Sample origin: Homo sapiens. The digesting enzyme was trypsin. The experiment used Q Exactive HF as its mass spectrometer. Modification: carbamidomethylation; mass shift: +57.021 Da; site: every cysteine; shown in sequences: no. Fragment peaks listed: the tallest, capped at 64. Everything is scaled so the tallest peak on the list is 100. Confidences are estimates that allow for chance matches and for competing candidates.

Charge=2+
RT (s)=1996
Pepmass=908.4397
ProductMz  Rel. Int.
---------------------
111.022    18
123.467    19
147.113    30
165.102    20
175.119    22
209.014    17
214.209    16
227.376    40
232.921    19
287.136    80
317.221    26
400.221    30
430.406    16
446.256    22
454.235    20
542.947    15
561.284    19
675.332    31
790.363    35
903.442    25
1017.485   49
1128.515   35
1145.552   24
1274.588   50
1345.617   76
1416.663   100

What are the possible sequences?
{"ASQIAAEQNLDNDEGLK": "99%"}

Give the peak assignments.
  147.113 y1+
  317.221 y3+
  446.256 y4+
  561.284 y5+
  675.332 y6+
  790.363 y7+
  903.442 y8+
  1017.485 y9+
  1145.552 y10+
  1274.588 y11+
  1345.617 y12+
  1416.663 y13+
  287.136 b3+
  400.221 b4+
  1128.515 y10-NH3+
  454.235 b5-NH3+

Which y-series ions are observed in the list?
y1, y3, y4, y5, y6, y7, y8, y9, y10, y11, y12 and y13.

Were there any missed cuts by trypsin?
None were missed.